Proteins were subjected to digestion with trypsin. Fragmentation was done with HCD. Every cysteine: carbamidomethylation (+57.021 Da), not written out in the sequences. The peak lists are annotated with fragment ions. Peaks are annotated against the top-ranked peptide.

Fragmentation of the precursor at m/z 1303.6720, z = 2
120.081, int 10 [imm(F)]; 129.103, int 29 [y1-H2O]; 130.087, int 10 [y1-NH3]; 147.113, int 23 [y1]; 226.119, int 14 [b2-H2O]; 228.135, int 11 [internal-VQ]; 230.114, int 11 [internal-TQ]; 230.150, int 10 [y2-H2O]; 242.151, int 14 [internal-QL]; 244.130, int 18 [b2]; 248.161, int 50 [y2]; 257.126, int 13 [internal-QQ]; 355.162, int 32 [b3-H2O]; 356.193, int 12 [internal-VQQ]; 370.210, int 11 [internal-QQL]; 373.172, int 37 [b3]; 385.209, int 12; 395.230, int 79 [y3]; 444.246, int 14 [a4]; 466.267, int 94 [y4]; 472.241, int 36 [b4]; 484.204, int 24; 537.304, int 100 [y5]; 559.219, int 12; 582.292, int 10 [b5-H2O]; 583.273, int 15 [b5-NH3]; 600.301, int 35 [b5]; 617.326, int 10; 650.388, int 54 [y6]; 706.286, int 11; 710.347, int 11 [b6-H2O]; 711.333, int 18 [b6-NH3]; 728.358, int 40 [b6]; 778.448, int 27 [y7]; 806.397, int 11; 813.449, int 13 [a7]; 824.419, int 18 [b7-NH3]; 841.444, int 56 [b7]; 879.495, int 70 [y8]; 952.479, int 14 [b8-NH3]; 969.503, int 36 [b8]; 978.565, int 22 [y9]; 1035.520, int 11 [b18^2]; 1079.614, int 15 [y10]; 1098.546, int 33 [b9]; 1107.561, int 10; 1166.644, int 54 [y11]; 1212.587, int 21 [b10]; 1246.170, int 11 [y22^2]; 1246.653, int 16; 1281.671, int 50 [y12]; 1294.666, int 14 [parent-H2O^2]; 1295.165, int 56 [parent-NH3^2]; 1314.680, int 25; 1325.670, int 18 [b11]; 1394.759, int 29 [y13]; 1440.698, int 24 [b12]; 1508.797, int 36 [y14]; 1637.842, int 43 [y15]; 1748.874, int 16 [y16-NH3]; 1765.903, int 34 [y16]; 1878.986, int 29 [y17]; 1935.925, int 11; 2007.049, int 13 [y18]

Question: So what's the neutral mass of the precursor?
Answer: It is 2605.329 Da, since (m/z − 1.00728) × 2 gives that value.

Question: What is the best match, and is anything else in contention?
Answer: DKEVQQLQENLDSTVTQLAAFTK (0.99)

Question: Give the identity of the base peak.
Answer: It is y5 at m/z 537.304: the last 5 residues (AAFTK), charge 1+.

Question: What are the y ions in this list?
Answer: y1, y2, y3, y4, y5, y6, y7, y8, y9, y10, y11, y12, y13, y14, y15, y16, y17, y18 and y22.